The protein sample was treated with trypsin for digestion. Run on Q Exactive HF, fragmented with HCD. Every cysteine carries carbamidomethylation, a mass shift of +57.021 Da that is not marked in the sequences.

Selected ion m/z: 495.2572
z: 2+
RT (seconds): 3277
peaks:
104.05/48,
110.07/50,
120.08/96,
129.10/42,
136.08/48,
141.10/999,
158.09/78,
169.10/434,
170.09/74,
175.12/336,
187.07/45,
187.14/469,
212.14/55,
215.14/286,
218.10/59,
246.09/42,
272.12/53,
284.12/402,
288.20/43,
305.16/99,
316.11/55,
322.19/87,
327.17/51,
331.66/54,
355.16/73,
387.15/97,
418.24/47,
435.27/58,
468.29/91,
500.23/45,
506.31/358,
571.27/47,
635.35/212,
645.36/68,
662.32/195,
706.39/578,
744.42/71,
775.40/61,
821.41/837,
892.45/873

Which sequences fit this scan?
PADAEALFR
How sure: 99%
Alternatives: none found

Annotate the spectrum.
141.10 a2
892.45 y8
821.41 y7
706.39 y6
169.10 b2
284.12 b3
506.31 y4
175.12 y1
635.35 y5
387.15 internal ADAE
120.08 Imm-F
322.19 y2
158.09 y1-NH3
355.16 b4
435.27 y3
316.11 internal DAE
272.12 internal AEA
327.17 a4
418.24 y3-NH3
187.07 internal AD